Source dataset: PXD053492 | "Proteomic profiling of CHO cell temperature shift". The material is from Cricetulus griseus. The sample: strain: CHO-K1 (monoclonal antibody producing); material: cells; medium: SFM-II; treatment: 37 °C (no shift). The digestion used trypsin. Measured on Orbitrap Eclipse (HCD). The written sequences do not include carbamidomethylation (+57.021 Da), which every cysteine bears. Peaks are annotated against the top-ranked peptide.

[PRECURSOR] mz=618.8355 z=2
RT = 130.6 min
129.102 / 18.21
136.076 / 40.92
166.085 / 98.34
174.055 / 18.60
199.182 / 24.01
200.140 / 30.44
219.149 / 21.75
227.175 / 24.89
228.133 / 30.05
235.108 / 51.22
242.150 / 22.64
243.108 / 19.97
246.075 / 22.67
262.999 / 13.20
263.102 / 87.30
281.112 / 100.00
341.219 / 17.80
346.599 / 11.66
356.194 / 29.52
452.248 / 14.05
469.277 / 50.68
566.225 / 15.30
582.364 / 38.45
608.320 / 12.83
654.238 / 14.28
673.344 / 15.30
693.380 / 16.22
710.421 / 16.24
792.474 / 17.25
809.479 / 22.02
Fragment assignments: {"y1 +F": 166.085, "y2 +D": 281.112, "b2 +IL": 227.175, "b4 +QN": 469.277, "b5 +I": 582.364, "b6 +Q": 710.421, "b7 +V": 809.479, "y2-H2O": 263.102, "b4-NH3": 452.248, "b6-NH3": 693.380, "b7-NH3": 792.474, "a2": 199.182, "int(NI-CO)": 200.140, "int(NI)": 228.133, "int(LQ)": 242.150, "int(QN)": 243.108, "int(IQV)": 341.219, "int(LQN)": 356.194}
ID: ILQNIQVFDF (0.99)
Mods: none
Elemental formula: C59H89N13O16
Error: +1.1 ppm
Matched intensity: 72%
Source protein: Aldo-keto reductase family 1 member A1 (AKR1A1, O70473)
Organism: Cricetulus griseus
Order not fixed by the main ion series: Q3-N4